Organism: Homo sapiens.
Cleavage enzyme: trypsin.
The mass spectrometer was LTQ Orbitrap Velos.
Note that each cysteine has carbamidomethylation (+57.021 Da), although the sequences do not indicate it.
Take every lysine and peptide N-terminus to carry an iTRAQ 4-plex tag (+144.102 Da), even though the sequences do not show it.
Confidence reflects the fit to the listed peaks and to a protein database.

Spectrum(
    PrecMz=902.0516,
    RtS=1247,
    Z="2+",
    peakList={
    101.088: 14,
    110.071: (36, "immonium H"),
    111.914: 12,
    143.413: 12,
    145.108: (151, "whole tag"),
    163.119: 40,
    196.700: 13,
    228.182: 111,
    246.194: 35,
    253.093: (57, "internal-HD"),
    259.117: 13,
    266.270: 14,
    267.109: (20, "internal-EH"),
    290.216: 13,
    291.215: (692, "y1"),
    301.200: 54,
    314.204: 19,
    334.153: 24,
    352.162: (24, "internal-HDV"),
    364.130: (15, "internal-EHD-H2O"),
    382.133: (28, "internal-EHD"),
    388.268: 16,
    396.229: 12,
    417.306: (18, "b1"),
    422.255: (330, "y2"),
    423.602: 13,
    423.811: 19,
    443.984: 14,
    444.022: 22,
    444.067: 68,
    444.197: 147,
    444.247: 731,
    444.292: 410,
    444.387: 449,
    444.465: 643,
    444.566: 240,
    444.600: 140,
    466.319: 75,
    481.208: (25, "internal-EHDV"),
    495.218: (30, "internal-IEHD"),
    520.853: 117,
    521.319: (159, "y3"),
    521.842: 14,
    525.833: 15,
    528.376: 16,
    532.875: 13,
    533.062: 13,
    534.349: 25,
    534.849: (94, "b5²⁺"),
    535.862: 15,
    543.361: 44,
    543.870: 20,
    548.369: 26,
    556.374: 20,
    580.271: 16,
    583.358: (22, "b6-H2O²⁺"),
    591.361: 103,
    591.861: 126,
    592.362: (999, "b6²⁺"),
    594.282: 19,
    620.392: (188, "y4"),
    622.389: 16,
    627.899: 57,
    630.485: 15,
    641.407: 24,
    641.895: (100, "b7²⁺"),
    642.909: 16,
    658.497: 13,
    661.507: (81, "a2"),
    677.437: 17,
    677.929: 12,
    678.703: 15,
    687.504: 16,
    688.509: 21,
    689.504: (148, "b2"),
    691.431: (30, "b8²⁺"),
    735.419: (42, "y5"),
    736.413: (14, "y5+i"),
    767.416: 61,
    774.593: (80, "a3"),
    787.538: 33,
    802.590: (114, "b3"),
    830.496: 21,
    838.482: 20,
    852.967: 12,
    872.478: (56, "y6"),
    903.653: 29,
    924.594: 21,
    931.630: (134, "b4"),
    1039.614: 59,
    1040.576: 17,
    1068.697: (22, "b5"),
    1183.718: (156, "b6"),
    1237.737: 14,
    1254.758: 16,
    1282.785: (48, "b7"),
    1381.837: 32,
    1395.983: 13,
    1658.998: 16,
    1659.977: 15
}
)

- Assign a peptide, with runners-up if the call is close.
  {"KKIEHDVVMK": "high, 99%"}

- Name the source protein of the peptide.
  Leydig cell tumor 10 kDa protein homolog (C19orf53, Q9UNZ5), residues 59 to 68.

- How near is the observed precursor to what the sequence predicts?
  The calculated m/z is 902.0540, so the error is -2.7 ppm.